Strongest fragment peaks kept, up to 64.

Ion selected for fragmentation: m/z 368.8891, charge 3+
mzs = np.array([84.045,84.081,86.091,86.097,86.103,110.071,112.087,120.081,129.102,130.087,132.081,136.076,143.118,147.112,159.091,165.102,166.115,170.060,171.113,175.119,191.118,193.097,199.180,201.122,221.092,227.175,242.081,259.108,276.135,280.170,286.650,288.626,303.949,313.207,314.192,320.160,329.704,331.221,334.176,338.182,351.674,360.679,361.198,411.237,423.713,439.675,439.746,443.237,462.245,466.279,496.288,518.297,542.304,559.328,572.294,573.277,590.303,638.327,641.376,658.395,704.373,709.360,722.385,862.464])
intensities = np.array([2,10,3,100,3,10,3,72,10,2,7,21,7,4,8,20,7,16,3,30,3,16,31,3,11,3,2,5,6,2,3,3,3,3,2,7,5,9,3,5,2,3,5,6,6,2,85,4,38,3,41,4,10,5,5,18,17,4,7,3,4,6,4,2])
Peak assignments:
- immonium L/I, 86.097
- y7(2+), 439.746
- y8(2+), 496.288
- a2, 199.180
- y1, 175.119
- immonium Y, 136.076
- int(GY-CO), 193.097
- int(GY), 221.092
- y4-NH3, 542.304
- y2, 331.221
- int(IG-CO), 143.118
- y2(2+), 166.115
- y5-NH3, 641.376
- int(GYV), 320.160
- y6(2+), 411.237
- y4, 559.328
- y5(2+), 329.704
- y3-NH3, 443.237
- int(IG), 171.113
- immonium R-NH3, 112.087
- b2, 227.175
- y2-H2O, 313.207
- y5, 658.395
- int(IGY), 334.176
- y2-NH3, 314.192
- immonium E-H2O, 84.045
- y4(2+), 280.170
Candidate: IIGYVVERR (confidence 99%)
Modified residues: none; Monoisotopic mass: 1103.6451 Da; Precursor error: +0.3 ppm; Intensity explained: 57%; Cleavages seen: 7 of 8; From protein: Titin (Ttn, A2ASS6); Location: 14910-14918; Species: Mus musculus; Neutral mass: 1103.645 Da; Order taken from the database: V6-E7

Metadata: Organism: Mus musculus. Proteins were proteolysed with trypsin. The peptide ions were fragmented by HCD; the mass spectrometer was Q Exactive HF.